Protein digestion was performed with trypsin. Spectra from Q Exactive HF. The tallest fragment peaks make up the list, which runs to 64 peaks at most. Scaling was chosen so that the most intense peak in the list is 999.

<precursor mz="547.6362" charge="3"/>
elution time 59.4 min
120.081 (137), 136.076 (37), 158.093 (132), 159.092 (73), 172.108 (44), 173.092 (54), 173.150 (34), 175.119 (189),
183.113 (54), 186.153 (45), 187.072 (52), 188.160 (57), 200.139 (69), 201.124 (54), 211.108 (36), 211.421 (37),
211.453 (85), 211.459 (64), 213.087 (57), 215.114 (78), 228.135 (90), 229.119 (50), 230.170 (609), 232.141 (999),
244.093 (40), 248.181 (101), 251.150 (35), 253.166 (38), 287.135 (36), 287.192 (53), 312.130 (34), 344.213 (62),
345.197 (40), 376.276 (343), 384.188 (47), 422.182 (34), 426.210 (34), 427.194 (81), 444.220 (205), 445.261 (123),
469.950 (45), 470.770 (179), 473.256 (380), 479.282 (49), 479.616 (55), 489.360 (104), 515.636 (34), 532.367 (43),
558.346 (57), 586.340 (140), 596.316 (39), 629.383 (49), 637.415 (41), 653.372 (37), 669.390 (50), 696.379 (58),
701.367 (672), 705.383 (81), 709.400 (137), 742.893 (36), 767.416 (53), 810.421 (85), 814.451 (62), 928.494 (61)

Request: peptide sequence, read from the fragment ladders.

The precursor at m/z 547.6362 with charge 3+ has a neutral mass of 1639.887 Da.

Beginning at water plus a proton (19.018), read the y ions from the C-terminus:
y1 175.119: +156.101 = R
y2 232.141: +57.022 = G
y4 444.220: +212.079 = tentatively D + P, order unknown
Spacing between the final y ion and MH+: 1196.67 = an unread stretch

We read the b series from the N-terminus, starting from a proton (1.007):
b1 287.192: +286.185 = G with the terminal +229.16
b2 344.213: +57.021 = G
b3 473.256: +129.043 = E
b4 586.340: +113.084 = L/I
b5 701.367: +115.027 = D
b6 814.451: +113.084 = L/I
b7 928.494: +114.043 = N

From b 928.494, y 444.220 and the neutral mass: 269.19 = tentatively L/I + R, order unknown

Combined: (+229.16)-GGELDLN<gap 269.19><gap 212.079>GR. These steps give only the mass of each gap. L is written for L/I.

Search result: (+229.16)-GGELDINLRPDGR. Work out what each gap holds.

Gap 269.19 -> LR (269.185)
Gap 212.079 -> PD (212.080)
Total: 1639.884 Da calculated, 1639.887 Da from the precursor.

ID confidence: 99%
Annotated peaks:
ion	m/z
y1	175.119
y2	232.141
y4	444.220
y8^2	470.770
b1	287.192
b2	344.213
b3	473.256
b4	586.340
b5	701.367
b6	814.451
b7	928.494
b11^2	705.383
y1-NH3	158.093
y2-NH3	215.114
y4-H2O	426.210
y4-NH3	427.194
y6-NH3	696.379
y7-NH3	810.421
a3	445.261
a4	558.346
internal-GE	187.072
internal-IN-CO	200.139
internal-LD-CO	201.124
internal-PD	213.087
internal-IN	228.135
internal-LD	229.119
tag ion	230.170